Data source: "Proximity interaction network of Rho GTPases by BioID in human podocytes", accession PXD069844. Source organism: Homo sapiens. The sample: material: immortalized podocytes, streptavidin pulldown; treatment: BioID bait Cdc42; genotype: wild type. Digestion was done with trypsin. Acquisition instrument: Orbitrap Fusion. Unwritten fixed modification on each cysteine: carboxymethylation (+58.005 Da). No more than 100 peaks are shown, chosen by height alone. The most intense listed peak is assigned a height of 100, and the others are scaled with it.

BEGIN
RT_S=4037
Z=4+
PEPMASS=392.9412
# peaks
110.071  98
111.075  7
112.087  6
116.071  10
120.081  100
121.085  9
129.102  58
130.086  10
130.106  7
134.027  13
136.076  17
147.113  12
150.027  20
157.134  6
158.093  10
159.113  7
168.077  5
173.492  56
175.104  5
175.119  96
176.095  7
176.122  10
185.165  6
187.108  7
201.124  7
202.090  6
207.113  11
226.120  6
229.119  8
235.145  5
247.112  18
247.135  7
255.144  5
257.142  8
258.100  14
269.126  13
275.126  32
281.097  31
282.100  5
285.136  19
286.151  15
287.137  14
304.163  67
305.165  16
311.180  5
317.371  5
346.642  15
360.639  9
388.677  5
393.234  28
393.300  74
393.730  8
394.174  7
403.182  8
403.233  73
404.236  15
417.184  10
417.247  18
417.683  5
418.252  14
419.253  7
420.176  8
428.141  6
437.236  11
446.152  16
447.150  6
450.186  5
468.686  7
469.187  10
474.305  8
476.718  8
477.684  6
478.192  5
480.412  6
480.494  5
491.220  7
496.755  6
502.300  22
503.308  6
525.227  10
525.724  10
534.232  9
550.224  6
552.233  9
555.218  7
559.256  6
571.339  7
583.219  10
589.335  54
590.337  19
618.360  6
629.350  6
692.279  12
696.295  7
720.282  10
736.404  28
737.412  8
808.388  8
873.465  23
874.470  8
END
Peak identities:
mz,ion
110.071,H immonium
111.075,H immonium+i
112.087,R-NH3 immonium
120.081,F immonium
121.085,F immonium+i
158.093,y1-NH3
159.113,internal SV-CO
175.119,y1
176.122,y1+i
187.108,internal SV
201.124,internal VE-CO
229.119,internal VE
247.112,a2
257.142,internal FH-CO
275.126,internal HH
285.136,internal FH
286.151,y2-H2O
287.137,y2-NH3
304.163,y2
305.165,y2+i
403.233,y3
404.236,y3+i
417.184,b6^2
417.683,b6^2+i
437.236,y7^2
446.152,internal CFH
496.755,y8-H2O^2
502.300,y4
503.308,y4+i
525.227,b8-H2O^2
525.724,b8-H2O^2+i
534.232,b8^2
559.256,internal FHHH
589.335,y5
590.337,y5+i
696.295,b5
736.404,y6
737.412,y6+i
873.465,y7
874.470,y7+i
Possible identities: {"ICFHHHFSVVER": "99%"}
Modifications: only the fixed ones
Chemical formula: C71H101N21O18S
Backbone bonds with an ion: 7 of 11
Taxon: Homo sapiens
Measured neutral mass: 1567.736 Da
Stretches of unproven order: I1-H5